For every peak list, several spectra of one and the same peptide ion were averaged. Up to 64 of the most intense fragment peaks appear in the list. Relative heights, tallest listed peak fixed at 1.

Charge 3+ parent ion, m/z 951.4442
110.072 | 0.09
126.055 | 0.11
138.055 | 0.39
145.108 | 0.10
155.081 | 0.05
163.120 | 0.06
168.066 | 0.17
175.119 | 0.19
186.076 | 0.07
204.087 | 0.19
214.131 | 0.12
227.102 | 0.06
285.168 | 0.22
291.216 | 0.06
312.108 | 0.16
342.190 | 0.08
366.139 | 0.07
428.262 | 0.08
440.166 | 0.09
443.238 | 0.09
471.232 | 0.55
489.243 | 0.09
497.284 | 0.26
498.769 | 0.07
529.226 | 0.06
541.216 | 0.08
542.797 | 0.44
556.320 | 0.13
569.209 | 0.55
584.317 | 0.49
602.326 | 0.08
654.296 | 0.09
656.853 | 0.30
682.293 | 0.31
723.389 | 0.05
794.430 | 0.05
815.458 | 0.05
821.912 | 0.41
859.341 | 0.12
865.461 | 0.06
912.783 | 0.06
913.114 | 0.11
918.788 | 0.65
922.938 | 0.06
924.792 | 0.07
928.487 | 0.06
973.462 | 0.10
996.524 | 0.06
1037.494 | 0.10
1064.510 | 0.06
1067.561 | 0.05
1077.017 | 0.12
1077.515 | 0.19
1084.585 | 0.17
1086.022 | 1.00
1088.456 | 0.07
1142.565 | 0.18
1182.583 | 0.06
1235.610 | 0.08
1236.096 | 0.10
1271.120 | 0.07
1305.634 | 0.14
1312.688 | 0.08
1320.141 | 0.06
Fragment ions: 145.11 cleaved tag; 155.08 internal PG; 175.12 y1+; 285.17 b2-H3PO4+; 312.11 b1+; 342.19 b3-H3PO4+; 440.17 b3+; 471.23 b4-H3PO4+; 497.28 y5+; 529.23 internal PGATSD; 541.22 a4+; 542.80 y11++; 569.21 b4+; 584.32 b5-H3PO4+; 654.30 a5+; 656.85 y13++; 682.29 b5+; 723.39 y7-NH3+; 794.43 y8-NH3+; 821.91 y16++; 865.46 y9-NH3+; 918.79 precursor-H3PO4+++; 922.94 y18++; 973.46 y19++; 1037.49 y21++; 1067.56 y11-NH3+; 1077.02 y22-H2O++; 1077.52 y22-H2O++ iso1; 1084.59 y11+; 1086.02 y22++; 1142.57 y23++; 1182.58 y12-NH3+; 1271.12 y26++; 1312.69 y13+
Candidates:
  (itraq4)-S(ph)AGELPGATSDTNDIDTTAASRPGPAR (99%)
Modifications: an iTRAQ 4-plex tag on the N-terminus and phosphorylation on S1
Molecular formula: C110[13C]3H187N35[15N]O48P
Cleavages seen: 12 of 26
Protein: SH2B adapter protein 3 (Sh2b3, O09039)
Species: Mus musculus
Residues the ladder does not order: A2-G3, G7-A8, S10-D11, T12-D14, I15-D16, T17-R22, P23-A26

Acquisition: The sample originates from Mus musculus. Fragment ions were generated by HCD.